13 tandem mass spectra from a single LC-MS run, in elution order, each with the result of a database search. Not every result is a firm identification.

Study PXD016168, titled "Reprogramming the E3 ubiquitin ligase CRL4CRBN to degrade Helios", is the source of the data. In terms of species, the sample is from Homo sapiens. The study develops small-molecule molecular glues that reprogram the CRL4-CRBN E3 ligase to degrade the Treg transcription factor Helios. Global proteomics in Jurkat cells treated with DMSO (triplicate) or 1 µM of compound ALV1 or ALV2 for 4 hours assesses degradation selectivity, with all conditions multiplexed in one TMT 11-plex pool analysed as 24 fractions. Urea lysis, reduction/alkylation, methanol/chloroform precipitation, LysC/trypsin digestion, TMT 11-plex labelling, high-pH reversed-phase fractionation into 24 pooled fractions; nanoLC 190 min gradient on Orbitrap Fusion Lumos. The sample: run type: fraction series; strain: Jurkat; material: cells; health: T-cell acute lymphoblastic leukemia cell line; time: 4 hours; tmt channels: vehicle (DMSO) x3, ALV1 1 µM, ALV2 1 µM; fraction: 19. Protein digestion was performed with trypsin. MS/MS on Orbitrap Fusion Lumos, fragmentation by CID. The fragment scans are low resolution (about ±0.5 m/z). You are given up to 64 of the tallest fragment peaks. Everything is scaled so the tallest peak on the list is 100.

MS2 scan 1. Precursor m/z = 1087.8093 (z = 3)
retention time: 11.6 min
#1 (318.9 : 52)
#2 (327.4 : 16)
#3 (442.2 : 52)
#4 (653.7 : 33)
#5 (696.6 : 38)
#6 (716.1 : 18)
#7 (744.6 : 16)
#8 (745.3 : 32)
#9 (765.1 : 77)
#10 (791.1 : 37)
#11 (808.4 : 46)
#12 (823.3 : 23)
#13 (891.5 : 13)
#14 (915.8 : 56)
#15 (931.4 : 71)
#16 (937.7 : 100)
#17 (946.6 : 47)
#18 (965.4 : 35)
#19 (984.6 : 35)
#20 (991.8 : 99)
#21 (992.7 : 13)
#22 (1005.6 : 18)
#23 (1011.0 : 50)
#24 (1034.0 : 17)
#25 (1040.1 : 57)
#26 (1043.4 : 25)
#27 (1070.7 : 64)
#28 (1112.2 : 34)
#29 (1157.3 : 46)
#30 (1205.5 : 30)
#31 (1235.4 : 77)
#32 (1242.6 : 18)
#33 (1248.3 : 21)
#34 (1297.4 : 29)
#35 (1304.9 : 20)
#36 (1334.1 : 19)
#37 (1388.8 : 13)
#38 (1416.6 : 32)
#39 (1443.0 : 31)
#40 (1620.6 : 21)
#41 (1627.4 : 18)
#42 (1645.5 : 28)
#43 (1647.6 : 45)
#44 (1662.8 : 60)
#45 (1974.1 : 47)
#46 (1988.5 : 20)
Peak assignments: nothing assigned
Peptide matches: unknown

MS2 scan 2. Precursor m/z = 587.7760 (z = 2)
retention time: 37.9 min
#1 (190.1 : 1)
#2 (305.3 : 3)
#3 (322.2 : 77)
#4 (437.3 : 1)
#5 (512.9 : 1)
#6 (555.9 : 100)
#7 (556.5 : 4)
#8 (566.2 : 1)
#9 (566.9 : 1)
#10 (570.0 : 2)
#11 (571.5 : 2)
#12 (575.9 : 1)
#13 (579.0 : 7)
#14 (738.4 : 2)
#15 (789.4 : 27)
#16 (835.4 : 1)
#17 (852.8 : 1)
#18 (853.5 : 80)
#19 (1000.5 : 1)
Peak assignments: [(305.3, "y(2)-17"), (322.2, "y(2)"), (437.3, "y(3)"), (579.0, "precursor-18^2"), (738.4, "b(4)"), (835.4, "b(5)-18"), (853.5, "b(5)"), (1000.5, "b(6)")]
Peptide matches:
#1 [TMT6plex]-TMM[Oxidation]EDFR | 55%
#2 [TMT6plex]-TM[Oxidation]MEDFR | 45%
The fragments leave the site open.

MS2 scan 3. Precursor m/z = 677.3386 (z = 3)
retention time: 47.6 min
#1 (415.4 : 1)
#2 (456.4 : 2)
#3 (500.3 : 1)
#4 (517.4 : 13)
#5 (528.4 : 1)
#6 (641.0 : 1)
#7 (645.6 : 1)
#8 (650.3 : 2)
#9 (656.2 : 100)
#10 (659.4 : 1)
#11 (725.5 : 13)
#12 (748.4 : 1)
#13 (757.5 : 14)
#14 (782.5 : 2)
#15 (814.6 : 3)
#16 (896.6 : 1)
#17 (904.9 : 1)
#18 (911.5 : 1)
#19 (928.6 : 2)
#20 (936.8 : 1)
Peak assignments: [(517.4, "y(4)"), (650.3, "b(10)^2"), (725.5, "b(4)"), (757.5, "b(12)^2"), (814.6, "b(13)^2")]
Peptide matches:
#1 [TMT6plex]-IERPGEGSPM[Oxidation]VDNPMR | 99%

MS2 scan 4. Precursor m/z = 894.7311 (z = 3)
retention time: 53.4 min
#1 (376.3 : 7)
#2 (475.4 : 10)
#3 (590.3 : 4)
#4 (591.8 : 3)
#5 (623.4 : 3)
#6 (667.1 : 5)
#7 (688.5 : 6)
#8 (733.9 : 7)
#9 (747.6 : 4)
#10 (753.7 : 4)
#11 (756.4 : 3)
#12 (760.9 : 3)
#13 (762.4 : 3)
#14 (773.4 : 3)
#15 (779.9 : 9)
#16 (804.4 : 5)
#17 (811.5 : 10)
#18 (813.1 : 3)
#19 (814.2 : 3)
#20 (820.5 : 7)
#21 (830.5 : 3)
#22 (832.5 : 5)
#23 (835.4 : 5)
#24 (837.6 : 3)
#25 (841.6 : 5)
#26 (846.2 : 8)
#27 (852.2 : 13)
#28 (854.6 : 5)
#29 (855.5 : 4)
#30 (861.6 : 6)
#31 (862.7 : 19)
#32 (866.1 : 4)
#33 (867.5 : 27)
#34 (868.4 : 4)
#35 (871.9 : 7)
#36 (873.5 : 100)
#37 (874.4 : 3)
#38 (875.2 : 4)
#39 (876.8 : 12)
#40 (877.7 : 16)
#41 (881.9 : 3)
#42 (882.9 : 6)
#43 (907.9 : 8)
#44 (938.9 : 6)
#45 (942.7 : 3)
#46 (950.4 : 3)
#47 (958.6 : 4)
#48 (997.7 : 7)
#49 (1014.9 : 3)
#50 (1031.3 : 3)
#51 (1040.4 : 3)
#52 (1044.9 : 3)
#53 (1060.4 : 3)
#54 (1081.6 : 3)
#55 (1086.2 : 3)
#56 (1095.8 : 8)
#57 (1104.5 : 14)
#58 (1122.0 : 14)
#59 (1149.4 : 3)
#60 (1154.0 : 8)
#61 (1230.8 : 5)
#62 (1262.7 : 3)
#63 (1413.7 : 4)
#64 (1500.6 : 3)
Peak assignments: [(376.3, "y(1)"), (475.4, "y(2)"), (623.4, "b(3)"), (811.5, "b(5)"), (862.7, "y(12)^2"), (958.6, "b(6)"), (997.7, "y(6)"), (1104.5, "b(16)^2"), (1413.7, "y(9)")]
Peptide matches:
#1 [TMT6plex]-TYEGMM[Oxidation]HSSC[Carbamidomethyl]QQEM[Oxidation]MDVK[TMT6plex] | 40%
#2 [TMT6plex]-TYEGMM[Oxidation]HSSC[Carbamidomethyl]QQEMM[Oxidation]DVK[TMT6plex] | 35%
#3 [TMT6plex]-TYEGM[Oxidation]MHSSC[Carbamidomethyl]QQEM[Oxidation]MDVK[TMT6plex] | 10%
#4 [TMT6plex]-TYEGM[Oxidation]MHSSC[Carbamidomethyl]QQEMM[Oxidation]DVK[TMT6plex] | 10%
The fragments leave the site open.

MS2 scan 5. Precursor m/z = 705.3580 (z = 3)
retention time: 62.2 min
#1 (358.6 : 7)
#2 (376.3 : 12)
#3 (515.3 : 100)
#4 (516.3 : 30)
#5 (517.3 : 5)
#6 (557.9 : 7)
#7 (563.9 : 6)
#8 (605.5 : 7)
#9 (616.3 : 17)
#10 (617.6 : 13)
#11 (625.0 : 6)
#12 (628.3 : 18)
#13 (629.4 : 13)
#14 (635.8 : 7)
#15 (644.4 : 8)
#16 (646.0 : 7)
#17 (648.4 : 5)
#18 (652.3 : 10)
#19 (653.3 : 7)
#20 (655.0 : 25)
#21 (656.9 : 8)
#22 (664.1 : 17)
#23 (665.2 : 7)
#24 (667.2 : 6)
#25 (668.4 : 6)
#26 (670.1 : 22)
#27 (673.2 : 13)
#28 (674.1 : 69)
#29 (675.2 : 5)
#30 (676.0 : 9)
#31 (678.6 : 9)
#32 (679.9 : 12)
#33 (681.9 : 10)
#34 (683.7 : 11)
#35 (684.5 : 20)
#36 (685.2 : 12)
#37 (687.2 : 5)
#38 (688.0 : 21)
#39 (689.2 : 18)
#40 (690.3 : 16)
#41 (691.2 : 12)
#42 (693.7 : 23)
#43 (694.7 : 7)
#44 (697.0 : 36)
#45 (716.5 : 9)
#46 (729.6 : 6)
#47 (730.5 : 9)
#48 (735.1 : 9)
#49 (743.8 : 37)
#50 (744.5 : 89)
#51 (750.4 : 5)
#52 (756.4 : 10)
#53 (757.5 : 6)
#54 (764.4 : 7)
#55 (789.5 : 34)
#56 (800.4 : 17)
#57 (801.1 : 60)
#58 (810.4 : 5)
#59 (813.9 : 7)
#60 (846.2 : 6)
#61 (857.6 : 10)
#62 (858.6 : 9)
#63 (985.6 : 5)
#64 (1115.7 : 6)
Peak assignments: [(515.3, "y(4)"), (516.3, "y(4) iso1"), (557.9, "b(8)^2"), (616.3, "b(4)"), (628.3, "y(5)"), (679.9, "b(10)^2"), (693.7, "y(12)^2"), (729.6, "b(5)"), (735.1, "b(12)-18^2"), (743.8, "b(12)^2"), (756.4, "y(7)"), (757.5, "y(7) iso1"), (800.4, "b(13)^2"), (857.6, "b(6)"), (985.6, "b(7)")]
Peptide matches:
#1 [TMT6plex]-SEAVLQQEDEGALPENR | 90%

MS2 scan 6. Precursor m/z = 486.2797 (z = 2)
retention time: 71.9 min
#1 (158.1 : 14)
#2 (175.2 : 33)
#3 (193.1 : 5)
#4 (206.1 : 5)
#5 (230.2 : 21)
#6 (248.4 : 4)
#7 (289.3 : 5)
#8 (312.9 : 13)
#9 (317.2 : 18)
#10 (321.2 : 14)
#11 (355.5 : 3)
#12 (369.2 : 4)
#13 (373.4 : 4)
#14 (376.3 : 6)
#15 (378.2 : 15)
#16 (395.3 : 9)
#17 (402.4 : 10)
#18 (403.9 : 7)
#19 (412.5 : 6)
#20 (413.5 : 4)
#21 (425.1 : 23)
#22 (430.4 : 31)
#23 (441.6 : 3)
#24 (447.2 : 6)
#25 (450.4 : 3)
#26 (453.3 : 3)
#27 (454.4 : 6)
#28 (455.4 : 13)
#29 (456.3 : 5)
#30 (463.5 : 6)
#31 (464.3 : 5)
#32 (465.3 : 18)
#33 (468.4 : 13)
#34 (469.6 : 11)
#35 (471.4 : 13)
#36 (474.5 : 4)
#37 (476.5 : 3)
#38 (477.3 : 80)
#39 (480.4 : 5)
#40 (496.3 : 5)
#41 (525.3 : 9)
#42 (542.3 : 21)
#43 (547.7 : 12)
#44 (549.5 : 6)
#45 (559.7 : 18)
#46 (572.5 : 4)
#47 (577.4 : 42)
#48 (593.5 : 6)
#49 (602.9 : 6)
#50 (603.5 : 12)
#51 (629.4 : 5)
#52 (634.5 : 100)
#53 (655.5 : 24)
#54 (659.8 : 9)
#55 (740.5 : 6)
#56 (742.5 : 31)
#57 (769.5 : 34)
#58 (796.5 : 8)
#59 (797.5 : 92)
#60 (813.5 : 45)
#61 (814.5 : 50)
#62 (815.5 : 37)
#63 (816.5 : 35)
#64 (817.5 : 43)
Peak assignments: nothing assigned
Peptide matches: no reliable match

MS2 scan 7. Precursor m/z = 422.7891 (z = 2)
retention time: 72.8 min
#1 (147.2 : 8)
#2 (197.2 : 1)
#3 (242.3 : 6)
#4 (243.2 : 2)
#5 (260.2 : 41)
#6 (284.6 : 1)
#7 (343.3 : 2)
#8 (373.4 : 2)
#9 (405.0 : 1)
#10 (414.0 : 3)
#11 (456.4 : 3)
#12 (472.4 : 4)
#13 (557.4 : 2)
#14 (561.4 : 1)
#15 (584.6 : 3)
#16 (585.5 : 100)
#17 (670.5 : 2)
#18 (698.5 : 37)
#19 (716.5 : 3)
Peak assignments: nothing assigned
Peptide matches: no confident match

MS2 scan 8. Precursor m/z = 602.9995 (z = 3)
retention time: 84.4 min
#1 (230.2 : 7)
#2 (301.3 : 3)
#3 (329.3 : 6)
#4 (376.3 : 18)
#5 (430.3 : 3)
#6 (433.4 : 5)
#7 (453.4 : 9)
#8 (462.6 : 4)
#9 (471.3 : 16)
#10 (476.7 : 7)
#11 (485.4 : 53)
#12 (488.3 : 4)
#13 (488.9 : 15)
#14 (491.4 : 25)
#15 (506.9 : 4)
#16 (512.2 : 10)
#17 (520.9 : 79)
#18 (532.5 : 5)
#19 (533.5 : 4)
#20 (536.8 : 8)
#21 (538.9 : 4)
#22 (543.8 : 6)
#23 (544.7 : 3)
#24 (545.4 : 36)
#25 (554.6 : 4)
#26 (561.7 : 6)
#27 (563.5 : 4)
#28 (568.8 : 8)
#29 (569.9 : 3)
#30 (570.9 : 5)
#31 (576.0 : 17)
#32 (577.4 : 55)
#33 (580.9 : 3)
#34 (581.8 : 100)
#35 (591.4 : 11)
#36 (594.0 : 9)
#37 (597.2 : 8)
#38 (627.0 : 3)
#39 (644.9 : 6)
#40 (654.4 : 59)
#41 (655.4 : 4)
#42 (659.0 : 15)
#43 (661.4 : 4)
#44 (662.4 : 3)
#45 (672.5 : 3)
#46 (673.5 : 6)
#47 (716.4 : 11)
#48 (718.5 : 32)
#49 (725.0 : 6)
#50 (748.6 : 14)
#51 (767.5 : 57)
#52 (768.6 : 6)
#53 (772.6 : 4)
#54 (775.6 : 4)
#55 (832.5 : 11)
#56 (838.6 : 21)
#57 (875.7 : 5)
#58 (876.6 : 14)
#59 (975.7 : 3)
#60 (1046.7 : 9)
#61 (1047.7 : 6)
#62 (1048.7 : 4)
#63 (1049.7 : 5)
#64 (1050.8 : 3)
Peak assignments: [(376.3, "y(1)"), (485.4, "b(6)^2"), (488.3, "y(6)^2"), (491.4, "y(2)"), (512.2, "b(7)-18^2 or b(7)-17^2"), (520.9, "b(7)^2"), (545.4, "y(7)^2"), (577.4, "b(8)^2"), (594.0, "y(8)-18^2"), (654.4, "y(3)"), (655.4, "y(3) iso1"), (659.0, "b(9)^2"), (718.5, "b(4)"), (767.5, "y(4)"), (768.6, "y(4) iso1"), (832.5, "b(5)"), (838.6, "y(5)"), (975.7, "y(6)")]
Peptide matches:
#1 [TMT6plex]-M[Oxidation]ILDNHALYDK[TMT6plex] | 99%

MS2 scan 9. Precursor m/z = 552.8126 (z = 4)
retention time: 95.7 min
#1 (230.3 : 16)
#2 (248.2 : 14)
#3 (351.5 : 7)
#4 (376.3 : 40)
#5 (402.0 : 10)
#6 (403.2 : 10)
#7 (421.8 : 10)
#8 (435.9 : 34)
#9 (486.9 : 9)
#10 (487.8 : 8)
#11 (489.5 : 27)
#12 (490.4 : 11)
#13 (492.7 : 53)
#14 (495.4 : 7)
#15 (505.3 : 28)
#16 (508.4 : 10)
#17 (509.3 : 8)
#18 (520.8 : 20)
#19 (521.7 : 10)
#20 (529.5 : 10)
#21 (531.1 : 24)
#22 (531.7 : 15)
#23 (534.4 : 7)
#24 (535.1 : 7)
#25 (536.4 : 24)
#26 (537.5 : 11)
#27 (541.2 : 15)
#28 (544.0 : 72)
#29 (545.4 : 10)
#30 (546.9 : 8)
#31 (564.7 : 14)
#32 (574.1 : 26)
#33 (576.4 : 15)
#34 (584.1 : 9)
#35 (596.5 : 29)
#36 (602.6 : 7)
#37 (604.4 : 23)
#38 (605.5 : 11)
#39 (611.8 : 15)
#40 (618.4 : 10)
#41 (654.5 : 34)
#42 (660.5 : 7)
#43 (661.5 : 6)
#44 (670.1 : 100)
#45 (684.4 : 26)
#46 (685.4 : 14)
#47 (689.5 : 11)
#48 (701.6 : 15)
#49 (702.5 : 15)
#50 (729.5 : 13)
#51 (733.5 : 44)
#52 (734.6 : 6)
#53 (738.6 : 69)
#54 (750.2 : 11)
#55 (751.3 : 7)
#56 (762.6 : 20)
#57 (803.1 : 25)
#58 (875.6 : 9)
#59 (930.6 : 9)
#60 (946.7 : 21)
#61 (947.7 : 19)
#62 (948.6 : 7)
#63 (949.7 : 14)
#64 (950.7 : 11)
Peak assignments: [(376.3, "y(1)"), (489.5, "y(2) or b(2)"), (602.6, "y(3)"), (618.4, "b(8)^2"), (684.4, "b(4)-18"), (685.4, "b(4)-18 iso1"), (702.5, "b(4)")]
Peptide matches:
#1 [TMT6plex]-C[Carbamidomethyl]VNVQEFEQSRIIK[TMT6plex] | 25%

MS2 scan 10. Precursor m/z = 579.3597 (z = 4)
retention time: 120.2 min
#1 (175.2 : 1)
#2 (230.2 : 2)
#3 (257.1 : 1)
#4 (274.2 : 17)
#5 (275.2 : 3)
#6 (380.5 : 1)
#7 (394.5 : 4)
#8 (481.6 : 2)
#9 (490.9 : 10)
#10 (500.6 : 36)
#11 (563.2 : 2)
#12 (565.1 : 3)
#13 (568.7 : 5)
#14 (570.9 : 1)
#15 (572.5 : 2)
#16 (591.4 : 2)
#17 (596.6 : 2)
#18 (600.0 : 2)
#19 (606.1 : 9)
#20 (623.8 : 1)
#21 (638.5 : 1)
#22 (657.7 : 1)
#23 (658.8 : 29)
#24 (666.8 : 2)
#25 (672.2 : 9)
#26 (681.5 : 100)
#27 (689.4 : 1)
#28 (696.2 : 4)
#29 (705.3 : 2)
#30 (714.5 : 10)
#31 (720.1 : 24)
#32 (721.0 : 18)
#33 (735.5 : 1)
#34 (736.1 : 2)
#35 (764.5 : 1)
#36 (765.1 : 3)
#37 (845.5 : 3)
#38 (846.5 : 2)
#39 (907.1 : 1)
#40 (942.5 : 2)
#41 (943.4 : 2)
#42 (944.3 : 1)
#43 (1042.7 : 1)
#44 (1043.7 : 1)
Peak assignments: [(274.2, "y(2)"), (394.5, "b(3)^2"), (490.9, "b(7)^3"), (500.6, "b(5)^2 or y(4)"), (606.1, "b(10)^3"), (658.8, "y(9)^2"), (681.5, "b(12)^3"), (714.5, "b(13)^3"), (845.5, "y(7)"), (846.5, "y(7) iso1"), (943.4, "y(12)^2")]
Peptide matches:
#1 [TMT6plex]-ISK[TMT6plex]PDLK[TMT6plex]PFTPEVR | 90%

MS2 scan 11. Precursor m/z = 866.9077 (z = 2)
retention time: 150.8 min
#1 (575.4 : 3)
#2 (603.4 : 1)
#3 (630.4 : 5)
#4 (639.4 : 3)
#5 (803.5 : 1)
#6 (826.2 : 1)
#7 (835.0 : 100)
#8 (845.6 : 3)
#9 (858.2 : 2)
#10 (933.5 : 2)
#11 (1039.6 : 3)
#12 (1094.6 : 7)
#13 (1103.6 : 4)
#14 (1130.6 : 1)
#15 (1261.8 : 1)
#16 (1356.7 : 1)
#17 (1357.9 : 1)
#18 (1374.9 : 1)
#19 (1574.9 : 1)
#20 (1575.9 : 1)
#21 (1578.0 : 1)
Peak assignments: [(630.4, "y(5)"), (639.4, "b(3)"), (858.2, "precursor-18^2"), (1094.6, "y(9)"), (1103.6, "b(7)")]
Peptide matches:
#1 [TMT6plex]-M[Oxidation]FDMGFEPQVMR | 90%

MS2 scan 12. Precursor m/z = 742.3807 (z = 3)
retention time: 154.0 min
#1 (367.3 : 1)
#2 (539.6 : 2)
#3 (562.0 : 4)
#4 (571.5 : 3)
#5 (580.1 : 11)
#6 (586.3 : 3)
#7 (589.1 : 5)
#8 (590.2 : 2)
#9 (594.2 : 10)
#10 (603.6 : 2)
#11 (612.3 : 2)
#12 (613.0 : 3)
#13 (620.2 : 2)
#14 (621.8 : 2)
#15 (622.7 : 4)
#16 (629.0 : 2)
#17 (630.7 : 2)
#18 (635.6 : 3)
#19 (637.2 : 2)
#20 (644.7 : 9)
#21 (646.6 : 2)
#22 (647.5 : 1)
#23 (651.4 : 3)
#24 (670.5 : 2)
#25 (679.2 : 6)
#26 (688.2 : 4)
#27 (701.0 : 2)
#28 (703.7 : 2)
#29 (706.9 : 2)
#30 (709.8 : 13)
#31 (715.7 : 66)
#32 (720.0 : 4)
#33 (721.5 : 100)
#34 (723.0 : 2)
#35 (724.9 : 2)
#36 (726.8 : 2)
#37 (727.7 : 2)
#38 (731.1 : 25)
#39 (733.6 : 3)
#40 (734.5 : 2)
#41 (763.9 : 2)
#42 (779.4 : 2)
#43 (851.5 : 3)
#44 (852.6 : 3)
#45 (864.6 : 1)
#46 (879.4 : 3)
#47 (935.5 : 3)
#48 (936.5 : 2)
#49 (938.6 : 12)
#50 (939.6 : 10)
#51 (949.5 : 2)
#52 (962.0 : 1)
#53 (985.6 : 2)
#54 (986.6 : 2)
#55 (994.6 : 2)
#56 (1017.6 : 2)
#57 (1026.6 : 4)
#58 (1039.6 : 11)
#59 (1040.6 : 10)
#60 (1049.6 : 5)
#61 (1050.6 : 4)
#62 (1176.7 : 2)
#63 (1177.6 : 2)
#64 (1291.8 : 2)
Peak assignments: [(580.1, "y(10)-18^2"), (586.3, "b(4)"), (589.1, "y(10)^2"), (594.2, "b(9)^2"), (644.7, "b(10)^2"), (651.4, "y(5)"), (733.6, "b(5)"), (734.5, "b(5) iso1"), (851.5, "y(7)"), (935.5, "b(7)"), (936.5, "b(7) iso1"), (938.6, "y(8)"), (1039.6, "y(9)"), (1049.6, "b(8)"), (1050.6, "b(8) iso1"), (1176.7, "y(10)")]
Peptide matches:
#1 [TMT6plex]-VSGLM[Oxidation]MANHTSISSLFER | 90%
#2 [TMT6plex]-VSGLMM[Oxidation]ANHTSISSLFER | 5%
The fragments leave the site open.

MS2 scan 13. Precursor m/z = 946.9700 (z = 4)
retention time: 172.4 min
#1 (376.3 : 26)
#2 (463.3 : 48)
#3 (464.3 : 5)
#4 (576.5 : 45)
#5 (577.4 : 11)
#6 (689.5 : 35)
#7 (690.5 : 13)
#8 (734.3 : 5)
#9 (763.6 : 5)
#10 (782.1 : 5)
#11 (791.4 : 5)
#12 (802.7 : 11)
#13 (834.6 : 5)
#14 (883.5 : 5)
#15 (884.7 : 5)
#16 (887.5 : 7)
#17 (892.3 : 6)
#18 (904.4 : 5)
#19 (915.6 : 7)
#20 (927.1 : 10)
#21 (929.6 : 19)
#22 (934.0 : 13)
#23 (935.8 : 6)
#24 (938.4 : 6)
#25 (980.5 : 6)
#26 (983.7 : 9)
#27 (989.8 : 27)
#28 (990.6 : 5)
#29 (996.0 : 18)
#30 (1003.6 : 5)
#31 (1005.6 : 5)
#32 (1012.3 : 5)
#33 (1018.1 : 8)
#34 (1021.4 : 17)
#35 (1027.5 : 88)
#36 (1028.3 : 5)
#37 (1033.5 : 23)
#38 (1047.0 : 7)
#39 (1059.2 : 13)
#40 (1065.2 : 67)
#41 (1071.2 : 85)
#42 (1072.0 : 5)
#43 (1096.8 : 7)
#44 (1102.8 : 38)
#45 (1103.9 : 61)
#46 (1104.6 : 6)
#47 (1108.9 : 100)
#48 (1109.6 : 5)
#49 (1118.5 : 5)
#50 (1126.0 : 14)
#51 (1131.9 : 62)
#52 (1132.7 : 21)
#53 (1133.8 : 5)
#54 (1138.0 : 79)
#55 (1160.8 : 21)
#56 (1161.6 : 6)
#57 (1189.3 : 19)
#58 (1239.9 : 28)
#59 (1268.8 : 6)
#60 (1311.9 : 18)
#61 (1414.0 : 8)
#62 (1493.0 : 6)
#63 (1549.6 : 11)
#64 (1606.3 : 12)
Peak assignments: nothing assigned
Peptide matches: no confident match